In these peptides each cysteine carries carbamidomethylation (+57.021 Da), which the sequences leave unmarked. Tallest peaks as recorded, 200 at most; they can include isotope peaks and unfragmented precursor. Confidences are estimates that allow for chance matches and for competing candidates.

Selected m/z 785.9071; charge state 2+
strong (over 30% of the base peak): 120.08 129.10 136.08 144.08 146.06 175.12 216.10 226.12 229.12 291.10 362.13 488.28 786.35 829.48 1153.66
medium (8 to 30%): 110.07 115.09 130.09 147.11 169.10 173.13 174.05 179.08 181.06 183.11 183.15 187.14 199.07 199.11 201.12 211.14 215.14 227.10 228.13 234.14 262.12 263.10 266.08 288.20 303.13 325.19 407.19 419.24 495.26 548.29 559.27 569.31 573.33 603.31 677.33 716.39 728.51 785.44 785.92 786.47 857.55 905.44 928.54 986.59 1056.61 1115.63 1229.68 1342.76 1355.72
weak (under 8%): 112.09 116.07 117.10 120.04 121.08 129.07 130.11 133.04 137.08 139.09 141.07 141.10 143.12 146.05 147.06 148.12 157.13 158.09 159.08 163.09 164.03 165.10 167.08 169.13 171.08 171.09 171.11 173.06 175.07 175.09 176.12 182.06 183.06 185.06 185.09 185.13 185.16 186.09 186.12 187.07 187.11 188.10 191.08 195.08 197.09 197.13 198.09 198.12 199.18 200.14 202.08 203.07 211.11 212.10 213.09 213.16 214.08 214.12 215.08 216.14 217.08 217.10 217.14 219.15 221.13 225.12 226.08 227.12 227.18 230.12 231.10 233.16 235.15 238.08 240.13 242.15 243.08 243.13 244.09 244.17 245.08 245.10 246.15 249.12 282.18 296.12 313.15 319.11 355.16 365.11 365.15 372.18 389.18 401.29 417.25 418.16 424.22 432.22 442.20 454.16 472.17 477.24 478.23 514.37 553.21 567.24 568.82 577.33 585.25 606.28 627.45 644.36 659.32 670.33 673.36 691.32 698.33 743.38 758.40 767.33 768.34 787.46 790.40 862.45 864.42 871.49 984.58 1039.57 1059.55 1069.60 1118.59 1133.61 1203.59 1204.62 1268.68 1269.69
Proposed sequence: SQSDPQVILDALER (0.99)
Modifications: none
Calculated monoisotopic mass: 1569.7999 Da
Mass error: -0.1 ppm
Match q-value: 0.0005
Neutral mass: 1569.800 Da
Cleavage: one end was not made by the enzyme
Stretches of unproven order: S1-Q2, L12-E13
Assigned peaks: 1153.66 [y10], 216.10 [b2], 175.12 [y1], 829.48 [y7], 488.28 [y4], 928.54 [y8], 716.39 [y6], 1355.72 [y12], 325.19 [PQV internal], 603.31 [y5], 199.07 [b2-NH3], 303.13 [b3], 1056.61 [y9], 158.09 [y1-NH3], 217.10 [b2 iso1], 198.09 [b2-H2O], 188.10 [a2], 577.33 [y10²⁺], 418.16 [b4], 417.25 [y3], 112.09 [imm R-NH3], 1268.68 [y11], 568.82 [y10-NH3²⁺], 176.12 [y1 iso1], 1039.57 [y9-NH3]

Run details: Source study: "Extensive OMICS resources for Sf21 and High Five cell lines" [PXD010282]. Species in the dataset: Spodoptera frugiperda and Trichoplusia ni. Recorded for this sample: strain: Sf21; material: cells; extract: tryptic peptides, high pH reversed-phase prefractionated; method: MaxQuant Andromeda peak list, HCD FTMS. Proteins were cut into peptides with trypsin. The peak lists were processed by MaxQuant, which moves fragments of known charge to their 1+ m/z.